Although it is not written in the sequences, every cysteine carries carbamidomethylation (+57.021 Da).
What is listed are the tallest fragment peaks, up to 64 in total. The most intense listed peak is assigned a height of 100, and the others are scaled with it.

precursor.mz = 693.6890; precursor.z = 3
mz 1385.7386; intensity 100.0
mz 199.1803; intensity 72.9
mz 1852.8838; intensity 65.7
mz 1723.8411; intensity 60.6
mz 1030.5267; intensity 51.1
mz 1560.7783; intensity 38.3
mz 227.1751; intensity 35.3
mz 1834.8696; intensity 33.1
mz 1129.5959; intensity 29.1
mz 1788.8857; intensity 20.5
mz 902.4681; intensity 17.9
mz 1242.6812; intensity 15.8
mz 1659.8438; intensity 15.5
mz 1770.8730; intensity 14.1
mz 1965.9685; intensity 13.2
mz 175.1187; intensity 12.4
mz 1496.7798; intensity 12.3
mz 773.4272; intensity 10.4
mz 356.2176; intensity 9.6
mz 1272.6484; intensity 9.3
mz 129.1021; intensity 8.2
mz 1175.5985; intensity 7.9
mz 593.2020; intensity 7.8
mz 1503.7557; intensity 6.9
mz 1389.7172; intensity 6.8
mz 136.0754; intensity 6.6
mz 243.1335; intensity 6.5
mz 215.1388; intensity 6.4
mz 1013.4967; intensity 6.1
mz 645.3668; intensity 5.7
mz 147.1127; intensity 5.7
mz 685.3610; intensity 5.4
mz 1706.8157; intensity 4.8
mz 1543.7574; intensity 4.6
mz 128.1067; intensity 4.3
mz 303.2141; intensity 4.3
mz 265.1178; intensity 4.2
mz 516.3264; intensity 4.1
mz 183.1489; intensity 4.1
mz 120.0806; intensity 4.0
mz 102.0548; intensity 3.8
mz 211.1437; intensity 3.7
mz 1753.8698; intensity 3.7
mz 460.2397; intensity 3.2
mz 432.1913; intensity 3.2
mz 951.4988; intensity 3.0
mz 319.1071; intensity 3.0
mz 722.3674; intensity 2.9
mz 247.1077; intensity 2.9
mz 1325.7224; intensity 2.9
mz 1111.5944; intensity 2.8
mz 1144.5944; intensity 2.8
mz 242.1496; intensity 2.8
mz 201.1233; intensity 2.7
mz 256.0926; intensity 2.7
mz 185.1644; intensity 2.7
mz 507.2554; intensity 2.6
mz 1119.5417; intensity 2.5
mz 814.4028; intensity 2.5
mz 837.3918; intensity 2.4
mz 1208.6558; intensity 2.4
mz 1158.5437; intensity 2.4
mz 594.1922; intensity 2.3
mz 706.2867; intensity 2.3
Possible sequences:
1. LLEYGNM[Oxidation]LVQEQENVKR [0.99]
Chemical formula: C89H147N25O30S; Theoretical neutral mass: 2078.0466 Da; Mass error: -0.7 ppm; Bond coverage: 15 of 16; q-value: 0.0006; Order not shown by the fragments: N14-V15
Labelled peaks:
102.05 → immonium E
136.08 → immonium Y
175.12 → y1
199.18 → a2
215.14 → int(LE-CO)
227.18 → b2
243.13 → int(LE)
303.21 → y2
319.11 → int(GNM[Oxidation])
356.22 → b3
432.19 → int(GNM[Oxidation]L)
507.26 → y8-NH3^2
516.33 → y4
645.37 → y5
773.43 → y6
902.47 → y7
1013.50 → y8-NH3
1030.53 → y8
1111.59 → y9-H2O
1129.60 → y9
1242.68 → y10
1325.72 → y11-CH4SO
1389.72 → y11
1496.78 → y13-CH4SO
1503.76 → y12
1543.76 → y13-NH3
1560.78 → y13
1659.84 → y14-CH4SO
1706.82 → y14-NH3
1723.84 → y14
1788.89 → y15-CH4SO
1834.87 → y15-H2O
1852.88 → y15
1965.97 → y16

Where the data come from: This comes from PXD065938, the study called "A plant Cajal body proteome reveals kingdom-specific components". The sample is from Nicotiana benthamiana. The sample: material: leaf nuclear fractions and isolated Cajal bodies; extract: fluorescence-activated sorted nuclei and particles, crosslink reversed; method: label-free, Orbitrap Exploris 480, top20 HCD; pooled peak list. Protease: trypsin. Fragment m/z values are singly charged equivalents where a charge could be assigned, and as recorded otherwise.